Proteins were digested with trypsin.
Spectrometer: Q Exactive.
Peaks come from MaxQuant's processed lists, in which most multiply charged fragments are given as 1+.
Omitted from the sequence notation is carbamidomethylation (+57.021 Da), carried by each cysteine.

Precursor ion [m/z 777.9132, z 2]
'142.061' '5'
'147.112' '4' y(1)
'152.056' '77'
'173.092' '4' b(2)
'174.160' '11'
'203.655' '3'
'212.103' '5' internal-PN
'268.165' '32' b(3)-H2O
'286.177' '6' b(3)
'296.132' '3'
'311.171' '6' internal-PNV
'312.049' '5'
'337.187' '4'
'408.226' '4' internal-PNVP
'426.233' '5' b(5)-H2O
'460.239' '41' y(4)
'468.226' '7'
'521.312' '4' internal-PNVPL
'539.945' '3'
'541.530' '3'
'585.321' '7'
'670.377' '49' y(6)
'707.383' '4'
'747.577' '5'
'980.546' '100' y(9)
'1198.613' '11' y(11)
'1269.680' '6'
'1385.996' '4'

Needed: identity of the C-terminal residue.
Lysine, i.e. K.

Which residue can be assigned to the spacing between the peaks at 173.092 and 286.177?
That is a gap of 113.085, so it matches leucine or isoleucine (L/I) (residue mass 113.084).

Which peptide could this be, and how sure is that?
1. ATLASMPNVPLPSEK (very strong, 99%)

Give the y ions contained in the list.
y1, y4, y6, y9 and y11.

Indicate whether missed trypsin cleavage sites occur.
Count: 0.